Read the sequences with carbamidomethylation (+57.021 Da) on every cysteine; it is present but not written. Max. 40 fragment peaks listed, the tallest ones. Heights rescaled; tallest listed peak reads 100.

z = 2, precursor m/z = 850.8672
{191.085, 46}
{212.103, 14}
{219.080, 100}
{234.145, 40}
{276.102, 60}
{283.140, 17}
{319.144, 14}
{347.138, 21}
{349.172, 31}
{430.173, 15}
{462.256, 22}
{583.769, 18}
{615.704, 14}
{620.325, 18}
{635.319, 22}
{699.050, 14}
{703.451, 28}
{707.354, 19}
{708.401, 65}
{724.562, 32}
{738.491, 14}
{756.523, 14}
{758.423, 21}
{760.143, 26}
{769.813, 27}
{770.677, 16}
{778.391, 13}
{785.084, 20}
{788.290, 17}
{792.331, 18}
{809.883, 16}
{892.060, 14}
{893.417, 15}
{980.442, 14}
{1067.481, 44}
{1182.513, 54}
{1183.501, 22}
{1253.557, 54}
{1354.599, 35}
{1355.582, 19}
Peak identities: 191.085 a2, 212.103 b3-CH4SO, 219.080 b2, 234.145 y2, 276.102 b3, 283.140 b4-CH4SO, 319.144 a4, 347.138 b4, 349.172 y3, 430.173 b5-H2O, 462.256 y4, 620.325 y6, 707.354 y7, 778.391 y8, 893.417 y9, 980.442 y10, 1067.481 y11, 1182.513 y12, 1253.557 y13, 1354.599 y14
Candidate: M[Oxidation]AGATADSSDASSAIDSK
Confidence: very strong
Modifications: oxidation on M1 | Error: -0.5 ppm | Matched intensity: 59% | Bonds covered: 14 of 17 | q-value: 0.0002 | Protein match: Ubiquitin-like 1-activating enzyme E1A (Tb09.211.3610, Q38DE8) | Stretches of unproven order: M1-A2, S13-A14, S17-K18

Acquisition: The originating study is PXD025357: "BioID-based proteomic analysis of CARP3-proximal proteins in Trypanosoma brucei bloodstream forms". The sample derives from Trypanosoma brucei. Proteins were subjected to digestion with trypsin. Acquisition instrument: Q Exactive. Processing: isotope clusters collapsed and converted to charge 1; other peaks left as measured.